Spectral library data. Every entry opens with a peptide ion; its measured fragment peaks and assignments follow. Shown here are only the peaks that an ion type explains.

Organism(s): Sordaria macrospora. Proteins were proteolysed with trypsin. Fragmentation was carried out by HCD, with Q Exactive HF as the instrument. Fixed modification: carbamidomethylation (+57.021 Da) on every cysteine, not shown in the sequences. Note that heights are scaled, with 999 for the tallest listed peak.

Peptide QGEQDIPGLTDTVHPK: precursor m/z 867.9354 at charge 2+
168.077 33 b2-H2O
169.062 27 b2-NH3
186.087 27 b2
235.120 76 int. HP
244.094 105 int. QD
244.166 166 y2
297.119 40 b3-H2O
298.103 129 b3-NH3
315.130 132 b3
363.214 33 y3-H2O
381.225 151 y3
426.163 94 b4-NH3
443.188 59 b4
540.208 206 b5-H2O
541.190 330 b5-NH3
558.219 128 b5
581.343 60 y5
653.291 70 b6-H2O
671.298 32 b6
797.422 70 y7
967.524 78 y9
1046.566 42 y10-H2O
1064.574 999 y10
1177.661 34 y11
Confidence in the match: near certain, 99%

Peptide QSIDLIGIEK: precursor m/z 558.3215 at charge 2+
84.045 171 imm. E-H2O
84.081 157 imm. K-NH3
86.097 999 imm. L/I
101.071 117 a1
129.103 193 y1-H2O
130.087 190 y1-NH3
143.118 98 int. IG-CO
147.113 307 y1
171.113 95 int. IG
198.088 199 b2-H2O
199.071 50 b2-NH3
201.123 120 int. SI
216.098 92 b2
229.118 113 int. ID
258.147 297 y2-H2O
276.156 191 y2
312.154 106 b3-NH3
399.225 115 int. DLIG
426.198 186 b4-H2O
427.184 277 b4-NH3
446.261 466 y4
539.283 109 b5-H2O
672.427 216 y6
709.395 192 b7-H2O
787.458 361 y7
900.537 44 y8
Confidence in the match: near certain, 99%